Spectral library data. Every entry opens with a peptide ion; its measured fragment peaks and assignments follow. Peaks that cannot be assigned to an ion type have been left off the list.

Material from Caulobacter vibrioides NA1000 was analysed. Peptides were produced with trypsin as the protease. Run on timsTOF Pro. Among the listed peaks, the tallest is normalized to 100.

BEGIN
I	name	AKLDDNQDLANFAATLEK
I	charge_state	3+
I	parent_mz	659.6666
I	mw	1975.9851
mz|rel_int|annotation
276.155|6.8|y2
320.156|6.7|b6-H2O 2+
358.135|7.0|int DNQ
384.681|5.8|b7-NH3 2+
389.240|8.5|y3
428.251|14.9|b4
442.190|17.5|b8-NH3 2+
474.247|8.0|y9-NH3 2+
490.286|32.0|y4
498.729|10.0|b9-NH3 2+
543.274|7.6|b5
561.319|40.3|y5
632.360|87.4|y6
640.288|7.6|b6-NH3
657.316|5.6|b6
779.432|43.6|y7
785.378|9.1|b7
883.378|13.6|b8-NH3
893.468|59.6|y8
900.407|100.0|b8
946.490|17.5|y9-H2O
964.503|37.6|y9
1013.483|18.3|b9
1084.520|15.4|b10
END
Conf.: 99%

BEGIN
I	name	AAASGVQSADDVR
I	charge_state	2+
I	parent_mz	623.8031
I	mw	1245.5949
mz|rel_int|annotation
214.118|3.5|b3
230.112|1.7|int AAS
274.185|13.1|y2
301.147|3.3|b4
340.156|3.1|b5-H2O
358.170|14.6|b5
372.184|2.6|y3-NH3
386.202|15.2|int VQSA
386.677|1.6|y7-H2O 2+
429.243|6.3|a6
439.223|7.2|b6-H2O
457.241|9.4|b6
465.221|2.8|y9-NH3 2+
487.214|1.8|y4-NH3
504.239|10.3|y4
508.244|2.1|y10-H2O 2+
508.740|3.1|y10-NH3 2+
517.245|8.0|y10 2+
575.280|20.9|y5
579.276|2.0|y12-H2O 2+
585.297|12.8|b7
645.290|2.0|y6-NH3
654.325|2.6|b8-H2O
662.309|80.7|y6
772.347|21.4|y7-H2O
790.366|100.0|y7
889.438|21.7|y8
946.455|41.5|y9
1015.477|2.3|y10-H2O
1033.489|36.8|y10
1086.508|14.3|y11-H2O
1104.524|6.0|y11
1105.535|7.1|y11 isotope
END
Conf.: 99%

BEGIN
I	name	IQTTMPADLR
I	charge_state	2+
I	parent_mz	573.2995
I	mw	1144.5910
mz|rel_int|annotation
225.121|5.6|b2-NH3
233.093|4.4|int TM
242.146|2.8|b2
284.120|5.6|int PAD
288.200|13.9|y2
325.182|2.8|b3-H2O
343.194|3.0|b3
385.222|4.1|y3-H2O
462.197|4.5|int QTTM
507.758|4.9|y9-H2O 2+
508.256|30.8|y9-NH3 2+
554.283|2.7|y5-NH3
571.314|69.8|y5
702.361|26.5|y6
725.374|2.8|b7-H2O
803.413|41.9|y7
887.442|3.0|y8-NH3
904.451|100.0|y8
1015.492|16.1|y9-NH3
END
Conf.: 99%